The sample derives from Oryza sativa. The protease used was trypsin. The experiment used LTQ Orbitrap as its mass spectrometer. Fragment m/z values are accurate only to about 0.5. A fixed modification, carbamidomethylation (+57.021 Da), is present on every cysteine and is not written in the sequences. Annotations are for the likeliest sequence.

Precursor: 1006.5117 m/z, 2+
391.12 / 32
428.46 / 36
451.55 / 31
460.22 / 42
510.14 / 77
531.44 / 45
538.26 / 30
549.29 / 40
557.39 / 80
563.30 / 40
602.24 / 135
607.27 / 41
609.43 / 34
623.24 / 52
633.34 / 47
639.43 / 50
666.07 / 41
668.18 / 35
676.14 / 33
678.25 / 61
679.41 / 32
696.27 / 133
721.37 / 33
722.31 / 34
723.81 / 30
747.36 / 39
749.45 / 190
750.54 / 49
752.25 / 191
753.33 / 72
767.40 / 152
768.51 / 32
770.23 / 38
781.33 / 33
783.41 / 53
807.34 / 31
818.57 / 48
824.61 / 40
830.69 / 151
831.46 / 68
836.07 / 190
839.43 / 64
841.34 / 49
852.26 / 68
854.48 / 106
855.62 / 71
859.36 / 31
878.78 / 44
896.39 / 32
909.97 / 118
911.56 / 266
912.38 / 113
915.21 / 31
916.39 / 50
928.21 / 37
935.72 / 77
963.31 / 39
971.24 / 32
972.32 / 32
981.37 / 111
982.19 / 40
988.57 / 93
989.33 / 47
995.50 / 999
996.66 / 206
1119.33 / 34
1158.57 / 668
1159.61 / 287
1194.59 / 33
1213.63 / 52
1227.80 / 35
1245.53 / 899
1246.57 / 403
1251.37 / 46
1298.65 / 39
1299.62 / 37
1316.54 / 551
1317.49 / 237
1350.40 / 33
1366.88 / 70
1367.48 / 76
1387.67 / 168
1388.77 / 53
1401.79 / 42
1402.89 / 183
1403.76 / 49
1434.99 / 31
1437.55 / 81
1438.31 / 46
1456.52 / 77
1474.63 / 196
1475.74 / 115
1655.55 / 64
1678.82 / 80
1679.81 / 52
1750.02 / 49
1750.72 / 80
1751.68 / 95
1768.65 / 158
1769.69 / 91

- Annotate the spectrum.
  b3 at 391.12; a4 at 510.14; b4 at 538.26; y5 at 557.39; b5-H2O at 607.27; a6 at 668.18; b6-H2O at 678.25; b6-H2O M+1 at 679.41; b6 at 696.27; b7-H2O at 749.45; b7-H2O M+1 at 750.54; b7 at 767.40; b7 M+1 at 768.51; y7 at 783.41; b8-H2O at 836.07; b8 at 854.48; b8 M+1 at 855.62; y9 at 995.50; y9 M+1 at 996.66; y10 at 1158.57; y10 M+1 at 1159.61; y11 at 1245.53; y11 M+1 at 1246.57; y12-H2O at 1298.65; y12 at 1316.54; y12 M+1 at 1317.49; y13 at 1387.67; y13 M+1 at 1388.77; b13-H2O at 1437.55; y14 at 1474.63; y14 M+1 at 1475.74; y16 at 1678.82; y16 M+1 at 1679.81; b16-H2O at 1750.72; b16 at 1768.65; b16 M+1 at 1769.69

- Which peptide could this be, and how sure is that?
  FWGFSAASYPDLIEALPK
Probability: 99%
Not ruled out: none in contention